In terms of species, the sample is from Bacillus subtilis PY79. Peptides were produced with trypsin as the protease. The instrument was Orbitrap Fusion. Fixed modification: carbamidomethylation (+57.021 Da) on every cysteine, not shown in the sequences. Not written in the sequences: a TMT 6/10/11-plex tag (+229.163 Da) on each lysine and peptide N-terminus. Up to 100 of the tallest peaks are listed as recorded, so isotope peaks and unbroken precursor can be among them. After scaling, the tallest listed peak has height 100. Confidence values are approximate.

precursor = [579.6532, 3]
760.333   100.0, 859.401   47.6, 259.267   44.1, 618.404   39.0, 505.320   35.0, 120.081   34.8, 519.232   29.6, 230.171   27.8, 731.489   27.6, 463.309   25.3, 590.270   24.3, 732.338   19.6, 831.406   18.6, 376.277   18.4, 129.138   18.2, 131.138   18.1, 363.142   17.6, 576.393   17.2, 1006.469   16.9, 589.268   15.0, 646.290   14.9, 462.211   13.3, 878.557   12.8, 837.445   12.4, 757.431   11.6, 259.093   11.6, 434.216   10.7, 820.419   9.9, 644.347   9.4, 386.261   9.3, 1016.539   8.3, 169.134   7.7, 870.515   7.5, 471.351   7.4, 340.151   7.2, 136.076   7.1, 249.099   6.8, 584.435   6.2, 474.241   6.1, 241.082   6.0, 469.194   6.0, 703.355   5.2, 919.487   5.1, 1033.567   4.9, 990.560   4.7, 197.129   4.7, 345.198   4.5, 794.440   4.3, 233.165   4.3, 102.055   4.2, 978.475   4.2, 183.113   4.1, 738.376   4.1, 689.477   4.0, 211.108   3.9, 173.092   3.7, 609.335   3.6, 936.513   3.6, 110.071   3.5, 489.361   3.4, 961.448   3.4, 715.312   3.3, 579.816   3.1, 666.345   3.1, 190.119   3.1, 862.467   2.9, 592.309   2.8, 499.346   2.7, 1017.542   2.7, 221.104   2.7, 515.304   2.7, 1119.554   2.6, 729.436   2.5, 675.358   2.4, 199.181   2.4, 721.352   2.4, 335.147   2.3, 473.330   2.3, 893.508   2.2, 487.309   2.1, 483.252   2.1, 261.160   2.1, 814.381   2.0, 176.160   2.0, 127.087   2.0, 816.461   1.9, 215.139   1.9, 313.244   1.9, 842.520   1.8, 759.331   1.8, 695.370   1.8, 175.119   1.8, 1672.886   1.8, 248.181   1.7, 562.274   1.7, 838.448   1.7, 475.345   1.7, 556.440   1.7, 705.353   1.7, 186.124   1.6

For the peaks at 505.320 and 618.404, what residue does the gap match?
Delta = 113.084; match: leucine or isoleucine (L/I) (residue mass 113.084).

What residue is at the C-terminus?
It is glutamate (E).

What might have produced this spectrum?
DEDGNVFLLKE
P(correct): 99%
Other contenders: none in contention

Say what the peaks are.
immonium E	102.055
immonium F	120.081
tag reporter	129.138
tag reporter	131.138
intact tag	230.171
b1	345.198
b2	474.241
y2-H2O	487.309
y2	505.320
internal LLK	584.435
b3	589.268
y3	618.404
b4	646.290
y4	731.489
a5	732.338
b5	760.333
a6	831.406
b6	859.401
y5	878.557
a7	978.475
b7	1006.469
b8	1119.554

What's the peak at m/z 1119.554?
m/z 1119.554 is identified as b8, representing the first 8 residues (DEDGNVFL), charge 1+.

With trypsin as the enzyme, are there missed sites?
Total missed: 1 (after K10).

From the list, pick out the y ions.
y2, y3, y4 and y5.

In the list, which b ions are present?
b1, b2, b3, b4, b5, b6, b7 and b8.